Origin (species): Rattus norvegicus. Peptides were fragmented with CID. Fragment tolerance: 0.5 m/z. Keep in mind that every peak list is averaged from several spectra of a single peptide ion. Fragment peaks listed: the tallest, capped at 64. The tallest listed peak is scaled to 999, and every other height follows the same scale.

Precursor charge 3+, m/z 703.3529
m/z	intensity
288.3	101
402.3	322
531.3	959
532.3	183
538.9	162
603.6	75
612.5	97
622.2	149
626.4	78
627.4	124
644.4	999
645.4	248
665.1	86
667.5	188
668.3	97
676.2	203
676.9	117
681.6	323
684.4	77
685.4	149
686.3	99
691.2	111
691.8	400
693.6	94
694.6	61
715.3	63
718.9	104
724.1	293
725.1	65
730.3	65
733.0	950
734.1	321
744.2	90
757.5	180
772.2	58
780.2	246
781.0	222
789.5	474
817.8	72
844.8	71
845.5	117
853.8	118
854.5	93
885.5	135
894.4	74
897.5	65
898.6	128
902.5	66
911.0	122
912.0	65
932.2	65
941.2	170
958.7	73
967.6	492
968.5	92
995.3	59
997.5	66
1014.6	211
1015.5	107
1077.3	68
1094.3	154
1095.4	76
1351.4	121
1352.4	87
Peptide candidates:
  INSC(+57.02)FSANTVEQILENLR (confidence 99%)
Modifications: carbamidomethylation on C4
Theoretical neutral mass: 2107.0368 Da
Intensity explained: 65%
Order taken from the database: I1-N2, C4-F5, S6-A7
Ion assignments:
y2 288.3
y3 402.3
y4 531.3
y4 13C 532.3
b10-H2O^2+ 538.9
b11^2+ 612.5
b5 622.2
y5-H2O 626.4
y5-NH3 627.4
y5 644.4
y5 13C 645.4
y11^2+ 665.1
b12-H2O^2+ 667.5
b12^2+ 676.2
b13^2+ 733.0
y13^2+ 744.2
y6 757.5
b7 or b14-H2O^2+ 780.2
b14^2+ 789.5
b15^2+ 853.8
y7 885.5
b8 894.4
y15^2+ 897.5
b16^2+ 911.0
y16-H2O^2+ 932.2
y16^2+ 941.2
b17-H2O^2+ 958.7
b17^2+ 967.6
b9 995.3
y8-NH3 997.5
y8 1014.6
y8 13C 1015.5